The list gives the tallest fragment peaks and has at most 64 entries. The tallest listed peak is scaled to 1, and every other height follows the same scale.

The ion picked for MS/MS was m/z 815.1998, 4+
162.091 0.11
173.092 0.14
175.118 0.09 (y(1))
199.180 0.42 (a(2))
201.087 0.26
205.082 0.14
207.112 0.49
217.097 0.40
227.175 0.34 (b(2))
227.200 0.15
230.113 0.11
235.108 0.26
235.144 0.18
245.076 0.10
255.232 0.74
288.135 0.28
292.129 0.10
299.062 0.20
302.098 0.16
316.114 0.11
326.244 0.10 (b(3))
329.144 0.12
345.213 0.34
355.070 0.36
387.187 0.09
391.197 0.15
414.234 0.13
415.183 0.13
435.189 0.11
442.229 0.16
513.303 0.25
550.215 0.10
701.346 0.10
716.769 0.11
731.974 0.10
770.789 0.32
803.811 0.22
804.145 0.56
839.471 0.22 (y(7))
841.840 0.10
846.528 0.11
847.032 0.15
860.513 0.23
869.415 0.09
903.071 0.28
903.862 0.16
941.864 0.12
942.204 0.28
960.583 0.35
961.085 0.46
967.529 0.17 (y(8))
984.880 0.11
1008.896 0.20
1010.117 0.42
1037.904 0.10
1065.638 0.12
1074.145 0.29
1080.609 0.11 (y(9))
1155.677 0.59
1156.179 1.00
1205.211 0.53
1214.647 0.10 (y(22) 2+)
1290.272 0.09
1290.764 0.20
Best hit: LIVYNNLAMTQIKIAAYDAALQSVEHVLR
Match probability: 0.90
Chemical formula: C147H241N39O42S
Precursor mass error: +1.8 ppm
Matched intensity: 10%
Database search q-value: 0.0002
Protein: peptidylprolyl isomerase (zda, Q7K3D4)
Residues: 253-281
Species: Drosophila melanogaster
Observed mass: 3256.770 Da
Residues whose order the peaks leave open: Y4-L7, A8-A20, S23-L28

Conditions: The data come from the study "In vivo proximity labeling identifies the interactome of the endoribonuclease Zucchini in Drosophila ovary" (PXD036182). The sample was taken from Drosophila melanogaster. Ovaries lysed in SDS, acetone precipitated, urea denatured, reduced, alkylated, trypsin digested; biotinylated peptides enriched on streptavidin beads and eluted with acetonitrile/TFA; label-free LC-MS/MS on Orbitrap Eclipse. Sample conditions: material: ovary; extract: streptavidin-enriched biotinylated peptides. enzyme=trypsin. MS2 spectra: HCD, acquired on Orbitrap Eclipse.